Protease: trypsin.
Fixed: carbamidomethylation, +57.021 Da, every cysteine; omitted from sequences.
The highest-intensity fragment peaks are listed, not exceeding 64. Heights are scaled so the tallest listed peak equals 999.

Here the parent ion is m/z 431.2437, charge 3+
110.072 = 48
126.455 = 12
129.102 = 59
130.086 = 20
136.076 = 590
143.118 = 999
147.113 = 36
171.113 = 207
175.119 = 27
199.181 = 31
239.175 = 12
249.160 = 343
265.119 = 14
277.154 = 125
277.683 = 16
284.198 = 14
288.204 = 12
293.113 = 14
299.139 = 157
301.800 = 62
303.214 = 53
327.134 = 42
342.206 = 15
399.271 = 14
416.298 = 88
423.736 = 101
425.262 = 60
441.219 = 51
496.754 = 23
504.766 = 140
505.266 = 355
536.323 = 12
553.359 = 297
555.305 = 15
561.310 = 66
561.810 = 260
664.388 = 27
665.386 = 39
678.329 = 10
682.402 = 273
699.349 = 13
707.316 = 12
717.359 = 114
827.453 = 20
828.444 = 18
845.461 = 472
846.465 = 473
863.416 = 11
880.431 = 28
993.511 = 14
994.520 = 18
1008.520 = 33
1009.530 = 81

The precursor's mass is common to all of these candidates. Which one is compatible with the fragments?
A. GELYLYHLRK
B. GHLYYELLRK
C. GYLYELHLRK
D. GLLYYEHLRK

The peptide is GLLYYEHLRK (D). Matched fragment ions of the b and y series: 4 for A, 3 for B, 5 for C and 11 for D.

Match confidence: 99%
Annotation: [(110.072, "imm(H)"), (129.102, "y1-H2O"), (130.086, "y1-NH3"), (136.076, "imm(Y)"), (143.118, "a2"), (147.113, "y1"), (171.113, "b2"), (249.160, "int(LY-CO)"), (265.119, "int(YE-CO)"), (277.154, "int(LY)"), (284.198, "b3"), (293.113, "int(YE)"), (299.139, "int(YY-CO)"), (303.214, "y2"), (327.134, "int(YY)"), (399.271, "y3-NH3"), (416.298, "y3"), (504.766, "y7^2"), (553.359, "y4"), (561.310, "y8^2"), (664.388, "y5-H2O"), (682.402, "y5"), (827.453, "y6-H2O"), (828.444, "y6-NH3"), (845.461, "y6"), (846.465, "y6 iso1"), (1008.520, "y7")]